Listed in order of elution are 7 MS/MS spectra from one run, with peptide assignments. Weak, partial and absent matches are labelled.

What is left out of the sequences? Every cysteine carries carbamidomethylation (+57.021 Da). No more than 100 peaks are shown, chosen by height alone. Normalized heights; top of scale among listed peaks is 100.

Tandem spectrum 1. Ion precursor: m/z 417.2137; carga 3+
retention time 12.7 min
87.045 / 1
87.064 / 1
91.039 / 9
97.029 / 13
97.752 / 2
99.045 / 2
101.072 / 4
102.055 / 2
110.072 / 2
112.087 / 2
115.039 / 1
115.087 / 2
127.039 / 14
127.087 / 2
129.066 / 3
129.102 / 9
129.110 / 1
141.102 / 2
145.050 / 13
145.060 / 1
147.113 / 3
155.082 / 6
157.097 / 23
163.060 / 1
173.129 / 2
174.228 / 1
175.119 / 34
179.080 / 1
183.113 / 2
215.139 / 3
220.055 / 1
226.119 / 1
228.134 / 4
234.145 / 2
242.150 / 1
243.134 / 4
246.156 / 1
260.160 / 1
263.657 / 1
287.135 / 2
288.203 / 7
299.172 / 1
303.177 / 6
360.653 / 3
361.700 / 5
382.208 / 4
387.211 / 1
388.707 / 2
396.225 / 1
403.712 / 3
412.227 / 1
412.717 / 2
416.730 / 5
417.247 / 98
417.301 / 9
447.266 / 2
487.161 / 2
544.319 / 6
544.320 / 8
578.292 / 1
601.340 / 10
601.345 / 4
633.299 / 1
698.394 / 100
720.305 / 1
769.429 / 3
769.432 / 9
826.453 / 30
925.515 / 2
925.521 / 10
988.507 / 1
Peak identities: -
First choice: unknown
Observed mass: 1248.619 Da

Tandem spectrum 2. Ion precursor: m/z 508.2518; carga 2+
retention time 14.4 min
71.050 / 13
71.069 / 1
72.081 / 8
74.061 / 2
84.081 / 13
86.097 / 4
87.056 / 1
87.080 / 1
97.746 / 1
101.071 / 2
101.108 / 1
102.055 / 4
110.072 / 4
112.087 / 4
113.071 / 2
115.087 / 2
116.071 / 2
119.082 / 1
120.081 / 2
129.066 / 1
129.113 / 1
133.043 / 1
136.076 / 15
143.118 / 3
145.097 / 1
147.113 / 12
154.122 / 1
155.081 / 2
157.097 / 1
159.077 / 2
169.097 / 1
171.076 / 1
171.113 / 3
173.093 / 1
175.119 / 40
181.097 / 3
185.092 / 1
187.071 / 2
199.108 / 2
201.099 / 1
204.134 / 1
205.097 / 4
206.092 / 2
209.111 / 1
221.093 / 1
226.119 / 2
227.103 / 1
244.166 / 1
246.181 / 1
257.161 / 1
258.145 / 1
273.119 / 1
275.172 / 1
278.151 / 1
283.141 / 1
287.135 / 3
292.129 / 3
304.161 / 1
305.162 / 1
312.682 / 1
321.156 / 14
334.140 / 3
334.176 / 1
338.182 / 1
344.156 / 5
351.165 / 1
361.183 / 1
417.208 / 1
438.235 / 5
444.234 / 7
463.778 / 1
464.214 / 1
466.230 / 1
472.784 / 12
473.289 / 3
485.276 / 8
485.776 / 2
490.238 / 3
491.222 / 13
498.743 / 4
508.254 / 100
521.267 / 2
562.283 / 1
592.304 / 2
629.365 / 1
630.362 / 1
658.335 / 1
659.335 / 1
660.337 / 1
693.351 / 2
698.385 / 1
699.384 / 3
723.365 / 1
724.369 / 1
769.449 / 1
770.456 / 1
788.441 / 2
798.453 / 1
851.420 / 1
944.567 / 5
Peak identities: -
First choice: no peptide assigned
Observed mass: 1014.489 Da

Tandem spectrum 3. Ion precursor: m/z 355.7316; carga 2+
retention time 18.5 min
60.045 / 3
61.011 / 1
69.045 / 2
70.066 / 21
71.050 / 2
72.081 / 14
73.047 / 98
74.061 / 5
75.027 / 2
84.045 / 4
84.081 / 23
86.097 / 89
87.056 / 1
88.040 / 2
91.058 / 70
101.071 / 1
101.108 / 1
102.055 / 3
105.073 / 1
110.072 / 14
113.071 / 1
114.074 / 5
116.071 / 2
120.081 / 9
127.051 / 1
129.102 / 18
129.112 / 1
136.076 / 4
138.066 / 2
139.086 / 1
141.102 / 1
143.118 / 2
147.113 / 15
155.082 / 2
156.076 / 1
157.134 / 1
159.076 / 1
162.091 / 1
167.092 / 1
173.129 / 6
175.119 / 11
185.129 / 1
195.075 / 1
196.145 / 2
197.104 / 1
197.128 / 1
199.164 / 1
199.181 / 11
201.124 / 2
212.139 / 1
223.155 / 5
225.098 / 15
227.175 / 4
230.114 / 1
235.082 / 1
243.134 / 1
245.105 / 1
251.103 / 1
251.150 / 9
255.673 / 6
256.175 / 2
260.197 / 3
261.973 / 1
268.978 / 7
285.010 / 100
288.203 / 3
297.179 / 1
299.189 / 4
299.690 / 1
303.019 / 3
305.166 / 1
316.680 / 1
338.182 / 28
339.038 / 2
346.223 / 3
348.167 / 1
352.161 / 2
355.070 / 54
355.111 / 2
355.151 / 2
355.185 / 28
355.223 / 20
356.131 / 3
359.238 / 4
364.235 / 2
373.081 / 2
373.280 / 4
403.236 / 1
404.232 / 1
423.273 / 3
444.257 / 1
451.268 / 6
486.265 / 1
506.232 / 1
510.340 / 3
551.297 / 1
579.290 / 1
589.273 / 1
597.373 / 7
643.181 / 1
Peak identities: -
First choice: unknown
Observed mass: 709.449 Da

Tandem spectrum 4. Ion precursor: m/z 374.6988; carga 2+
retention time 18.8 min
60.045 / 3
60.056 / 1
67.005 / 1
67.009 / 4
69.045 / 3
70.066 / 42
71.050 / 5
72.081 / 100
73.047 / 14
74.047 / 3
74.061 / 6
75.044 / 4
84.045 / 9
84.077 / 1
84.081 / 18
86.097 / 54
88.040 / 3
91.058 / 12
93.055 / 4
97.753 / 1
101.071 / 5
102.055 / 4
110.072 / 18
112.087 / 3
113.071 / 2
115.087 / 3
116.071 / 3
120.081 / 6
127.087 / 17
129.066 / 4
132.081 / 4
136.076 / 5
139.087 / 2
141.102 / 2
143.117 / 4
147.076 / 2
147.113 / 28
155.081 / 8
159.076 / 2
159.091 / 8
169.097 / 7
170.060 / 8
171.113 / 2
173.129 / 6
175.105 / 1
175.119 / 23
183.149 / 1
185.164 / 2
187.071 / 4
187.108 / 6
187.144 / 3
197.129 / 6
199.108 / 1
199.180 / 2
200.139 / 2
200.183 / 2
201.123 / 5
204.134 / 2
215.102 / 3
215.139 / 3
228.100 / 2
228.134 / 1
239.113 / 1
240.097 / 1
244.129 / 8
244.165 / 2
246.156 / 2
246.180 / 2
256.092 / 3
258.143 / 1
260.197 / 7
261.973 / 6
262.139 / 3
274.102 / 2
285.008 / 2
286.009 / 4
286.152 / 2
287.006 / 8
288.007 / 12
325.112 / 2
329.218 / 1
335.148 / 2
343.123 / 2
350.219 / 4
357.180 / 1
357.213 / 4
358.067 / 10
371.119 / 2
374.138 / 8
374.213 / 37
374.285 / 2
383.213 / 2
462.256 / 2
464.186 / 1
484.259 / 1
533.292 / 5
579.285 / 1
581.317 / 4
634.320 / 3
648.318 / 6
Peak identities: -
First choice: none found
Observed mass: 747.383 Da

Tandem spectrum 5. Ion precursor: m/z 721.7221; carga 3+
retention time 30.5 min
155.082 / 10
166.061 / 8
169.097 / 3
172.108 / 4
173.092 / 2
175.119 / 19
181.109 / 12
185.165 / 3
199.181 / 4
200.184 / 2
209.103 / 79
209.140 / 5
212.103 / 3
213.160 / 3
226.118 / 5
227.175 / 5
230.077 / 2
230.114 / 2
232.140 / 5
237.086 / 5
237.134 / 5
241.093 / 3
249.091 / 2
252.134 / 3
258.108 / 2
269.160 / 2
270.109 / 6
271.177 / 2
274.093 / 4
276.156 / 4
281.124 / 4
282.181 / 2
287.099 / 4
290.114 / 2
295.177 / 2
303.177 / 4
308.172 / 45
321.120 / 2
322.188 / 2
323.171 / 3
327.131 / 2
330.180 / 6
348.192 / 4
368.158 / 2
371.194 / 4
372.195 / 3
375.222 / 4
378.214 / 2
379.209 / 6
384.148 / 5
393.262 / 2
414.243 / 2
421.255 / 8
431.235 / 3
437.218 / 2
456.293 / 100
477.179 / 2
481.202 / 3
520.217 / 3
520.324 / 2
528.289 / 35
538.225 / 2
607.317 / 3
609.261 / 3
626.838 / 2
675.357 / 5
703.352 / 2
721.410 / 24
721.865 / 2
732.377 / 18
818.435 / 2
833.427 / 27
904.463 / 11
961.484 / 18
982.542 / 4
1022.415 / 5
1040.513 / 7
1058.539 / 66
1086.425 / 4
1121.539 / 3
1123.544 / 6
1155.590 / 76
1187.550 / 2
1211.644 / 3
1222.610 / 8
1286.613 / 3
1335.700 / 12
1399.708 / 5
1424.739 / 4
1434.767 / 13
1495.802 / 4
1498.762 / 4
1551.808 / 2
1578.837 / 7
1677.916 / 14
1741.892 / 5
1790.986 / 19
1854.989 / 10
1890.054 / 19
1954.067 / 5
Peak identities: -
First choice: unknown
Observed mass: 2162.144 Da
Part of the spectrum fits: GDGGPPGATGFPGAAGR, charge 2, m/z 721.34; its peaks: y1 175.119, b3 230.077, y2 232.140, b4 287.099, y3 303.177, b5 384.148, y5 431.235, b6 481.202, y6 528.289, b7 538.225, b8 609.261, y7 675.357, y8 732.377, y9 833.427, y10 904.463, y11 961.484, y12 1058.539, y13 1155.590

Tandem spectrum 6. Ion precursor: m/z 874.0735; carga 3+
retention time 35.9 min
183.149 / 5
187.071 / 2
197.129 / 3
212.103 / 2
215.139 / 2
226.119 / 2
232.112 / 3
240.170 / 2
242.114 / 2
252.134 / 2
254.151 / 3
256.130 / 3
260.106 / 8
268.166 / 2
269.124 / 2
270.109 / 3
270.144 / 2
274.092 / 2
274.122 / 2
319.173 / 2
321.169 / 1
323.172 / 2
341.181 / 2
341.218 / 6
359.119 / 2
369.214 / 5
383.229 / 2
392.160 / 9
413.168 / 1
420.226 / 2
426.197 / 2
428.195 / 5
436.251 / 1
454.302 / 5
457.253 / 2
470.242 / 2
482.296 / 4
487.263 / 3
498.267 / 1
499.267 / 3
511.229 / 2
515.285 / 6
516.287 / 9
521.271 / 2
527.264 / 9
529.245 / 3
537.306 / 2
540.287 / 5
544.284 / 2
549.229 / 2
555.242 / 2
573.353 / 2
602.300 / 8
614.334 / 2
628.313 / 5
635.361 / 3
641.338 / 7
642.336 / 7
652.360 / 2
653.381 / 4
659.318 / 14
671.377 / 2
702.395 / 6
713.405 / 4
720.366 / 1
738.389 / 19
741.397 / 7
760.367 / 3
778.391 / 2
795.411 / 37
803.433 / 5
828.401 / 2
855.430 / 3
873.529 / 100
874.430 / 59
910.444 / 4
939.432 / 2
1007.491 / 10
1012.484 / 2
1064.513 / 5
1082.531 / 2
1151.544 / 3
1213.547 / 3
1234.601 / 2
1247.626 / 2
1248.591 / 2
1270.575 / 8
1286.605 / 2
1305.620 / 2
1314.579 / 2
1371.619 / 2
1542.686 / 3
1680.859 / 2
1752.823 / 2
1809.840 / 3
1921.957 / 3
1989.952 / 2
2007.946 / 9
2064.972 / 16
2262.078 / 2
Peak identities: -
First choice: no peptide assigned
Observed mass: 2619.199 Da

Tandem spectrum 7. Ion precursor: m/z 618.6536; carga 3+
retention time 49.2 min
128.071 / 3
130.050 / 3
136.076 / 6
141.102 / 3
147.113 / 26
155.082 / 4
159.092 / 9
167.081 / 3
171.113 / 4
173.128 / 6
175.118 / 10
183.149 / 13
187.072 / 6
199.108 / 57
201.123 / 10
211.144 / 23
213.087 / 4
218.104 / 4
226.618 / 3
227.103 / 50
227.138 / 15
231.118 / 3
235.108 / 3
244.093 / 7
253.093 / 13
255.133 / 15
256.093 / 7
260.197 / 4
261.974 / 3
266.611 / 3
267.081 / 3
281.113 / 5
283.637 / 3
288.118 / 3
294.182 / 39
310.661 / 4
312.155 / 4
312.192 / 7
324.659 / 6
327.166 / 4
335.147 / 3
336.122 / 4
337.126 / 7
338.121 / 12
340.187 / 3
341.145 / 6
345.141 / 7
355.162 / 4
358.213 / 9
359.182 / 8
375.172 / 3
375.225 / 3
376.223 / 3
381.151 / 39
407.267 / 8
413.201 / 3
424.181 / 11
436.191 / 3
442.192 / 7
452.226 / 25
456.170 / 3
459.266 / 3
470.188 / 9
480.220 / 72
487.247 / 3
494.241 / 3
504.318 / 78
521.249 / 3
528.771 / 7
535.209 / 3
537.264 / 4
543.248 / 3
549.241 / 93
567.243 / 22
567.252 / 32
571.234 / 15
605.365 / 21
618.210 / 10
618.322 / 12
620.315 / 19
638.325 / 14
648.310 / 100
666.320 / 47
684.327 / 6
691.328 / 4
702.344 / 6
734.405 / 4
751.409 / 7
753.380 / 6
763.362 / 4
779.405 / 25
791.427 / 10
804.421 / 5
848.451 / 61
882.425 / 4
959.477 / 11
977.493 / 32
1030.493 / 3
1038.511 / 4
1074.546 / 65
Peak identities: -
First choice: unidentified
Observed mass: 1852.939 Da

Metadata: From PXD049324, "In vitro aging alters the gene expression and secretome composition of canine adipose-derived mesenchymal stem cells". Sample: Canis lupus familiaris. Recorded for this sample: strain: adipose-derived mesenchymal stem cells; material: secretome (conditioned culture medium); health: healthy donor; medium: serum-free DMEM low glucose, 48 h; extract: TCA/deoxycholate protein precipitation, trypsin digest. For digestion, trypsin was used. Data acquired on Q Exactive Plus.